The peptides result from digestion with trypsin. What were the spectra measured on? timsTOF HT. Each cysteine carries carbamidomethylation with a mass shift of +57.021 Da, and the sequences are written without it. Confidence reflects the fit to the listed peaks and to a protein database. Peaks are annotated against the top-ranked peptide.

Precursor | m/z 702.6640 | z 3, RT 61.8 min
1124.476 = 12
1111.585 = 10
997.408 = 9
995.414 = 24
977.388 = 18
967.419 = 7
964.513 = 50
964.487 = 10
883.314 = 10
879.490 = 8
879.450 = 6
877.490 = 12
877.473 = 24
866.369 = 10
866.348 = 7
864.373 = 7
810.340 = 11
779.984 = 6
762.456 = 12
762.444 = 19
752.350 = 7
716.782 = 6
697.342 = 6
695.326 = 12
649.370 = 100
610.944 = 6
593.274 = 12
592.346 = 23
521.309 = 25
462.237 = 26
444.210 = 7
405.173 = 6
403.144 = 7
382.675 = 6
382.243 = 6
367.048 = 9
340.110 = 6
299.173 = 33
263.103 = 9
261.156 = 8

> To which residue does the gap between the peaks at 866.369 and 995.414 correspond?
Taking the difference yields 129.045, in agreement with glutamate (E), residue mass 129.043.

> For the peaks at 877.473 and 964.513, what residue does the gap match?
The spacing of 87.040 matches serine (S), whose residue mass is 87.032.

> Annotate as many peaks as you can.
y2: 261.156
y4: 521.309
y5: 592.346
y6: 649.370
y7: 762.456
y8: 877.473
y9: 964.513
y10: 1111.585
b3: 299.173
b4: 462.237
b5: 593.274
b8: 866.369
b9: 995.414
b9-H2O: 977.388
b10-H2O: 1124.476
a9: 967.419
int(TGDE): 403.144

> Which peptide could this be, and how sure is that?
* NALYMTGDEFSDLGALFNK, firm, 99%

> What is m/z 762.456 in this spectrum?
The peak at m/z 762.456 comes from y7, that is, the last 7 residues (LGALFNK), charge 1+.

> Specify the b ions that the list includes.
b3, b4, b5, b8 and b9.

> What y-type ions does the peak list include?
y2, y4, y5, y6, y7, y8, y9 and y10.

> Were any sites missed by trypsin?
Zero.